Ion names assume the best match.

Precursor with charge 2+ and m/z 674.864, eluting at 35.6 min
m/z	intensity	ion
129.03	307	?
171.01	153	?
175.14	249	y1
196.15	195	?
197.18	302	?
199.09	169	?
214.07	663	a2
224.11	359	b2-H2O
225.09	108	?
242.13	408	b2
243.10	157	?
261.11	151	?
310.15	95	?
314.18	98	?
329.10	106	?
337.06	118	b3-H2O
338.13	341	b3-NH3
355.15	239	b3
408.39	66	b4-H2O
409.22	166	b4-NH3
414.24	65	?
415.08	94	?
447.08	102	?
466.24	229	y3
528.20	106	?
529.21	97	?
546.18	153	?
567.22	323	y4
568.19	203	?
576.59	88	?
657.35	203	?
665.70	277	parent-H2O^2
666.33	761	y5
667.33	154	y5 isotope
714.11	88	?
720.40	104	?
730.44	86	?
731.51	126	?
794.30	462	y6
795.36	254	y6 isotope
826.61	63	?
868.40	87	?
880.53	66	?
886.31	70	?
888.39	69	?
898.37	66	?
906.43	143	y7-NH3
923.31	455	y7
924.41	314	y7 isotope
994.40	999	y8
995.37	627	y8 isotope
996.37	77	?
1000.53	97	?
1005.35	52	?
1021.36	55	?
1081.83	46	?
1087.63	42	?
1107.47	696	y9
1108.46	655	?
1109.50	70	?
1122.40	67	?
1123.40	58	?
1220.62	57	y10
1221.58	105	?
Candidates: {"QLIAEQVTYQR": "very strong"}
Modified residues: none | Calculated mass: 1347.7147 Da | Intensity explained: 62% | Bond coverage: 9 of 10 | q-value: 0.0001 | Protein: DNA replication licensing factor mcm2 (mcm2, P55861) | Residues: 820-830 | Protein's organism: Xenopus laevis | Neutral mass: 1347.713 Da | Order not shown by the fragments: Y9-Q10

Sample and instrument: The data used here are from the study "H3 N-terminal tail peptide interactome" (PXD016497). The origin of the sample is Xenopus laevis. Sample conditions: material: egg extract; extract: biotinylated H3.3 N-terminal tail peptide pull-down, streptavidin beads. Enzyme used for proteolysis: trypsin. The mass spectrometer used was Orbitrap Fusion, with HCD as the fragmentation method. Fragment m/z values are accurate only to about 0.5.